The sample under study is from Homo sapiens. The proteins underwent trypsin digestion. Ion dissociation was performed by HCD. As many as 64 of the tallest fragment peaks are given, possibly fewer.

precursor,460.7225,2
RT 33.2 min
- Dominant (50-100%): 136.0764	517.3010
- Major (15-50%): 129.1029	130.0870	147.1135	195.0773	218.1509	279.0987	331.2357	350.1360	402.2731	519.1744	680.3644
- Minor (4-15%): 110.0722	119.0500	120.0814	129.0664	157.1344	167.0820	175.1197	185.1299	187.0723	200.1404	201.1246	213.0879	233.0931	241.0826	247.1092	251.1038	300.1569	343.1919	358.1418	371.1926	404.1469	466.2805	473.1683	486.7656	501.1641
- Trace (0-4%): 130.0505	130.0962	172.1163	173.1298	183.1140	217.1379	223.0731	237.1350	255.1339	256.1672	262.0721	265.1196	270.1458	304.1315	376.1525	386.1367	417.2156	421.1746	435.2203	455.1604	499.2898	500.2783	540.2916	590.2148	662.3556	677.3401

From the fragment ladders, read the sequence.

The precursor sits at m/z 460.7225 with charge 2+, so the neutral mass is 919.430 Da.

From a start of water plus a proton (19.018), the y ions read from the C-terminal end:
y1 147.1135: +128.0957 = K
y2 218.1509: +71.0374 = A
y3 331.2357: +113.0848 = L/I
y4 402.2731: +71.0374 = A
y5 517.3010: +115.0279 = D
y6 680.3644: +163.0634 = Y
Going from the last y ion to the whole peptide (MH+): 240.07 = an open gap

b ions in order from the N-terminus, measured from a proton (1.007):
b 241.0826: +240.0753 = an open gap
b 404.1469: +163.0643 = Y
b 519.1744: +115.0275 = D
b 590.2148: +71.0404 = A
From the end of the b ladder to the whole peptide (MH+, less water): 312.21 = a gap consistent with R + R

What the steps support is (240.0753 Da)YDALAK; they leave the rest open. Each L may be isoleucine.

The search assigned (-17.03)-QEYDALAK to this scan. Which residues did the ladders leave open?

(-17.03)-QE weighs 240.075, for the gap of 240.0753.
Calculated mass 919.429 Da; observed 919.430 Da.

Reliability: 99%
Marked peaks: 129.1029 (y(1)-H2O), 130.0870 (y(1)-NH3), 136.0764 (Imm-Y), 147.1135 (y(1)), 157.1344 (int AL-CO), 185.1299 (int AL), 187.0723 (int DA), 200.1404 (y(2)-H2O), 201.1246 (y(2)-NH3), 213.0879 (a(2)), 218.1509 (y(2)), 223.0731 (b(2)-H2O), 241.0826 (b(2)), 251.1038 (int YD-CO), 256.1672 (int ALA), 279.0987 (int YD), 300.1569 (int DAL), 331.2357 (y(3)), 350.1360 (int YDA), 371.1926 (int DALA), 376.1525 (a(3)), 386.1367 (b(3)-H2O), 402.2731 (y(4)), 404.1469 (b(3)), 499.2898 (y(5)-H2O), 500.2783 (y(5)-NH3), 501.1641 (b(4)-H2O), 517.3010 (y(5)), 519.1744 (b(4)), 590.2148 (b(5)), 662.3556 (y(6)-H2O), 680.3644 (y(6))